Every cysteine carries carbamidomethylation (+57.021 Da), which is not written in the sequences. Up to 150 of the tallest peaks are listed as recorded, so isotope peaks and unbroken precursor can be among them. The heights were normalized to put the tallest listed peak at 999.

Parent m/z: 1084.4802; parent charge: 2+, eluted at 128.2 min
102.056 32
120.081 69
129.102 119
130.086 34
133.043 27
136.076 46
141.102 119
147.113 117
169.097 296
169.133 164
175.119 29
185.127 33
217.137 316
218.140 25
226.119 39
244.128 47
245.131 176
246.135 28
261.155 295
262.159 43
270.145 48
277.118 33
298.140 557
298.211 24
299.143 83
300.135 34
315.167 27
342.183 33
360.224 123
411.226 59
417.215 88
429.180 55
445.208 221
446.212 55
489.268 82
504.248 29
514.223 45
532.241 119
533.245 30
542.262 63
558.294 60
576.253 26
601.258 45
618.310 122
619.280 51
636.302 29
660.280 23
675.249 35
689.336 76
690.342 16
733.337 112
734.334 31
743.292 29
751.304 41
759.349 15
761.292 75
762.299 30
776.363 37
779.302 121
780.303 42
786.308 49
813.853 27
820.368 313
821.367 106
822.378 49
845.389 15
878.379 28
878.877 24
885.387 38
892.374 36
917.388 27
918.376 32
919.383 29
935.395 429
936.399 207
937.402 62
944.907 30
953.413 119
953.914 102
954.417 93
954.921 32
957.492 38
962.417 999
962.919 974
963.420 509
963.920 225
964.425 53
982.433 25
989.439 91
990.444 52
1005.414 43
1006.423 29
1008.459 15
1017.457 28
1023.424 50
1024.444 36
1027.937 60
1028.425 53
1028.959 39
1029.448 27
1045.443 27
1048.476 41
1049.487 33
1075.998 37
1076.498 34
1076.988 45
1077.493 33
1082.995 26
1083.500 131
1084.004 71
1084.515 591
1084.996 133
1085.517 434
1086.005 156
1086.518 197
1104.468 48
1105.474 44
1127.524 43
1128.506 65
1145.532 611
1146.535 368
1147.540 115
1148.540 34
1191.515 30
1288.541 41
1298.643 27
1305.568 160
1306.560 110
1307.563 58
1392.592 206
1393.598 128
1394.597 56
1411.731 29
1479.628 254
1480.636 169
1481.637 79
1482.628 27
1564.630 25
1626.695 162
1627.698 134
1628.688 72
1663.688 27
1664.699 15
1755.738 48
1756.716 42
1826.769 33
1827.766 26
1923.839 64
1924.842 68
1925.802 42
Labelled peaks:
y17++	962.417
y17++ isotope	962.919
y10	1145.532
int(PAE)	298.140
y17++ 2nd isotope	963.420
y8	935.395
y10 isotope	1146.535
a2	217.137
y7	820.368
int(PA)	169.097
y2	261.155
y13	1479.628
y17++ 3rd isotope	963.920
int(PAEF)	445.208
y8 isotope	936.399
y12	1392.592
b2	245.131
y13 isotope	1480.636
y14	1626.695
y11	1305.568
y14 isotope	1627.698
y12 isotope	1393.598
y3	360.224
y5	618.310
int(PAEFS)	532.241
y1-H2O	129.102
int(PA-CO)	141.102
y17-H2O++	953.413
y1	147.113
y10 2nd isotope	1147.540
y6	733.337
y11 isotope	1306.560
y7 isotope	821.367
y17-H2O++ isotope	953.914
y17-H2O++ 2nd isotope	954.417
int(PAE) isotope	299.143
y4	489.268
y13 2nd isotope	1481.637
b6	689.336
y14 2nd isotope	1628.688
F immonium	120.081
y17 isotope	1924.842
y10-NH3	1128.506
y17	1923.839
b5	542.262
y8 2nd isotope	937.402
y18++	1027.937
y11 2nd isotope	1307.563
y12 2nd isotope	1394.597
int(PAEF) isotope	446.212
int(MPAE)	429.180
b9	1023.424
y7 2nd isotope	822.378
y15	1755.738
y2-NH3	244.128
y2 isotope	262.159
b9-H2O	1005.414
y10-H2O	1127.524
y9	1048.476
y11-NH3	1288.541
b7	776.363
y10 3rd isotope	1148.540
y1-NH3	130.086
b3	342.183
y16	1826.769
y9 isotope	1049.487
int(EF)	277.118
y17-H2O++ 3rd isotope	954.921
E immonium	102.056
y8-NH3	918.376
int(PAEFS) isotope	533.245
y8-NH3 isotope	919.383
b9-H2O isotope	1006.423
y15++	878.379
b2 isotope	246.135
y14++	813.853
y13 3rd isotope	1482.628
C(cam) immonium	133.043
y8-H2O	917.388
y16 isotope	1827.766
a2 isotope	218.140
y15++ isotope	878.877
b6 isotope	690.342
b8-H2O	845.389
Possible sequences:
  IMPAEFSSCPLN(+0.98)SDEEVNK	very high
Modifications: deamidation on N12
Mass error: +0.4 ppm
Bond coverage: 18 of 18
Organism: Homo sapiens
Observed mass: 2166.946 Da
Order not shown by the fragments: none

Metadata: The sample under study is from Homo sapiens. Sample conditions: material: prostate tissue (FFPE radical prostatectomy); extract: whole cell protein extract, SAX fractionated; method: Super-SILAC spike-in reference, Q Exactive. These are HCD spectra.